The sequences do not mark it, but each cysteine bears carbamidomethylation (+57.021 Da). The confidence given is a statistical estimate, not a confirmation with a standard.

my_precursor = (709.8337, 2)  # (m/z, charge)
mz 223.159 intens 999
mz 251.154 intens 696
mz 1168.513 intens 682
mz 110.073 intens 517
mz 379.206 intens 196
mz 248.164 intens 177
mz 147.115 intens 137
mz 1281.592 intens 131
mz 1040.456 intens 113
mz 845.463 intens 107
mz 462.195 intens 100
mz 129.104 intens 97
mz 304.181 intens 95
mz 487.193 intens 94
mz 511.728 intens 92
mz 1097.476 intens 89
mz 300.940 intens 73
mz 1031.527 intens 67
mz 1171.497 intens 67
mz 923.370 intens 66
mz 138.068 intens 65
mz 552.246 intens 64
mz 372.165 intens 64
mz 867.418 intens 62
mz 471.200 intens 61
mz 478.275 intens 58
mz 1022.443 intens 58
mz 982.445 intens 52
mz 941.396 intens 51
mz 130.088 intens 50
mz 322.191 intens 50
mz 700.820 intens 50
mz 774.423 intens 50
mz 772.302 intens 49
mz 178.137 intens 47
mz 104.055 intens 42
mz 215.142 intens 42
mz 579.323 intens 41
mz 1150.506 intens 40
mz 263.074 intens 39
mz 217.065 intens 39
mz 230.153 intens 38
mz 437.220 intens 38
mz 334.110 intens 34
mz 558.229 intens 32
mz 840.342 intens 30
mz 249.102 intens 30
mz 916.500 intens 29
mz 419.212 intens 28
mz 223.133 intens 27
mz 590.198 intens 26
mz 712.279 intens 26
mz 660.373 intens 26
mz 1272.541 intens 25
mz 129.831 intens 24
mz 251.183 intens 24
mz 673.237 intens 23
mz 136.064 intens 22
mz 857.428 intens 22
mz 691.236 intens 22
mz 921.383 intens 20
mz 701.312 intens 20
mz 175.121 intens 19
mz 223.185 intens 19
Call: HIADDCQTVMTK (0.99)
Formula: C57H95N17O21S2 | Theoretical neutral mass: 1417.6330 Da | Share of listed intensity explained: 82% | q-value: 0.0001 | Protein: 2-C-methyl-D-erythritol 2,4-cyclodiphosphate synthase (ispF, A0A2R7ZRC9) | Protein positions: 116-127 | Taxon: Carnobacterium divergens | Stretches of unproven order: none
Labelled peaks:
147.115,y1+
248.164,y2+
379.206,y3+
478.275,y4+
579.323,y5+
867.418,y7+
982.445,y8+
1097.476,y9+
1168.513,y10+
1281.592,y11+
251.154,b2+
322.191,b3+
437.220,b4+
552.246,b5+
712.279,b6+
840.342,b7+
941.396,b8+
471.200,b8++
1040.456,b9+
1171.497,b10+
1272.541,b11+
129.104,y1-H2O+
130.088,y1-NH3+
230.153,y2-H2O+
1150.506,y10-H2O+
304.181,b3-H2O+
419.212,b4-H2O+
923.370,b8-H2O+
462.195,b8-H2O++
1022.443,b9-H2O+
511.728,b9-H2O++
223.159,a2+
700.820,precursor-H2O++
701.312,precursor-NH3++
104.055,M immonium
110.073,H immonium

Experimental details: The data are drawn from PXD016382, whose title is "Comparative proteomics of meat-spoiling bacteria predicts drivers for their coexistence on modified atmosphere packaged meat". Conditions of this sample: material: bacterial cells; medium: meat simulation medium; time: exponential growth phase. Peptides were generated by digestion with trypsin. Acquisition details: instrument Q Exactive HF-X, fragmentation HCD.